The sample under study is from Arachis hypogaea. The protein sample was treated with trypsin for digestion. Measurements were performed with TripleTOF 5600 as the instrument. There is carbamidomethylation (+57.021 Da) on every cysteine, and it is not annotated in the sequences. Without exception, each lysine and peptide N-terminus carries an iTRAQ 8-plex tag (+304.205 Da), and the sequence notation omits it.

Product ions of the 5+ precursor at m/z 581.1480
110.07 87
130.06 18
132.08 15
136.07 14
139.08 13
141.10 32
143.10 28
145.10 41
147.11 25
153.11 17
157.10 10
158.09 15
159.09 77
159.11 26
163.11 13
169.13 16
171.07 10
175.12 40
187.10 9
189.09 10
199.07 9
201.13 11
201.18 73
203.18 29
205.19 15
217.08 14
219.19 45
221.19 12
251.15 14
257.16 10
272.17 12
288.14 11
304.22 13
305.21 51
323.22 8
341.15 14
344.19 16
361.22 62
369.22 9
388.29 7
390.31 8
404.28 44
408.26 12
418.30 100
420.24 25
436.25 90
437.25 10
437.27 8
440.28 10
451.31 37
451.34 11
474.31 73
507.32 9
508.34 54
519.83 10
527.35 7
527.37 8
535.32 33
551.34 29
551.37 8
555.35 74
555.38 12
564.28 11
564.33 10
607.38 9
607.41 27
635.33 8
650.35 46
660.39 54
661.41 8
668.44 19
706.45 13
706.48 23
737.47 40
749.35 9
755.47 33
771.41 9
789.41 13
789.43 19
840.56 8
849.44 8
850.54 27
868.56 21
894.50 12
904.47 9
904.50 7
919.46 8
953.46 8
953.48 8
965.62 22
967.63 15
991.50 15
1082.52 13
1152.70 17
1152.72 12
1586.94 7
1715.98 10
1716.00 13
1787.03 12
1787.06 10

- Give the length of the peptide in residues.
  Peptide length = 22 residues.

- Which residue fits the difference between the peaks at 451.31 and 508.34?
  They sit 57.03 apart, and that matches glycine (G) (residue mass 57.02).

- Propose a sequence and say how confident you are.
  IHLSLVANPSHLEAVNPVVVGK [fairly confident, 95%]

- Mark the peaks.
  imm(H)	110.07
a1	390.31
b1	418.30
y1	451.31
y2	508.34
b7^2	519.83
a2	527.35
b2	555.35
internal-PSHLE	564.28
y3	607.41
b10-NH3^2	660.39
b3	668.44
y4	706.48
b4-H2O	737.47
b4	755.47
a5	840.56
b5-H2O	850.54
b5	868.56
b6	967.63
b8	1152.70
b12	1586.94
b13	1715.98
b14	1787.03

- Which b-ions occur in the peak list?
  b1, b2, b3, b4, b5, b6, b7, b8, b12, b13 and b14.

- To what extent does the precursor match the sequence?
  m/z (calc) = 581.1485; error = -0.9 ppm.

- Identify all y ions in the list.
  y1, y2, y3 and y4.